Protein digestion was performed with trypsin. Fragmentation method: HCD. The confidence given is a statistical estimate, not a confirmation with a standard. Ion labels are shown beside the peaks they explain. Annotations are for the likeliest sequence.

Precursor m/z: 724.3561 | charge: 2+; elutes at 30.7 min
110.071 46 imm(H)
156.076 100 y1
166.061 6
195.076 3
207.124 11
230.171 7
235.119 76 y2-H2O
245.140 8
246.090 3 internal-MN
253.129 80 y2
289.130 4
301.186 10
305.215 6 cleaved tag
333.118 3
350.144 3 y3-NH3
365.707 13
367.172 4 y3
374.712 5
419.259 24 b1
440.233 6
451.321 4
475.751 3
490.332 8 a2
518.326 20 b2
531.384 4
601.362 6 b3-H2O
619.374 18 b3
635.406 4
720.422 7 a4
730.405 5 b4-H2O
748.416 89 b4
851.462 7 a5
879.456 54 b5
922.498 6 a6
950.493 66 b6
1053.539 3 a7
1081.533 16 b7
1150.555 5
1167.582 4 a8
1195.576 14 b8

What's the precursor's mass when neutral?
1446.698 Da, found by subtracting 1.00728 from the m/z and multiplying the difference by 2.

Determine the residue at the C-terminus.
Histidine, i.e. H.

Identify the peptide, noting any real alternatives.
[+304.2071]-NVTEMAMNPH, probability 0.99

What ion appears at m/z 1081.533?
The signal at m/z 1081.533 is annotated b7: the first 7 residues (NVTEMAM), charge 1+.

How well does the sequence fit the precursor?
The theoretical m/z is 724.3533, which gives an error of +3.9 ppm.

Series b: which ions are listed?
b1, b2, b3, b4, b5, b6, b7 and b8.

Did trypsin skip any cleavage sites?
Zero.